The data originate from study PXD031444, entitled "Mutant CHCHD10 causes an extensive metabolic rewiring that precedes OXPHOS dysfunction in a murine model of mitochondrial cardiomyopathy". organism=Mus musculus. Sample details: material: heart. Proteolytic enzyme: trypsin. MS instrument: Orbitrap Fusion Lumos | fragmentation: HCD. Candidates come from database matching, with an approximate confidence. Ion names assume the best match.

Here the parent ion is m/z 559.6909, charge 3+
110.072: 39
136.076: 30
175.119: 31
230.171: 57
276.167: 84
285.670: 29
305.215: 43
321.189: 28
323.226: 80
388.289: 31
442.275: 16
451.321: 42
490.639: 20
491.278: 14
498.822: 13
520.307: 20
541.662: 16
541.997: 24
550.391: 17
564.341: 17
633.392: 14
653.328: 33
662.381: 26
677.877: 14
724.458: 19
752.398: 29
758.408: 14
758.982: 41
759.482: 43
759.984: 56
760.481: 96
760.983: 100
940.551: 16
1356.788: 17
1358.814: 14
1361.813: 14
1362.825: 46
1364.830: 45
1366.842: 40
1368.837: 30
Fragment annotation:
451.32,y1
550.39,y2
940.55,y6
498.82,b4 2+
564.34,b5 2+
305.22,cleaved tag
Candidate sequences:
#1 [+304.2071]-K[+304.2071]SATMVK[+304.2071] (strong, 90%)
PTMs: a TMTpro tag on the N-terminus, a TMTpro tag on K1 and a TMTpro tag on K7 | Molecular formula: C56[13C]21H136N12[15N]6O19S | Theoretical neutral mass: 1676.0476 Da | Precursor mass error: +1.9 ppm | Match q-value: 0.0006 | Precursor neutral mass: 1676.051 Da | Residues the ladder does not order: S2-T4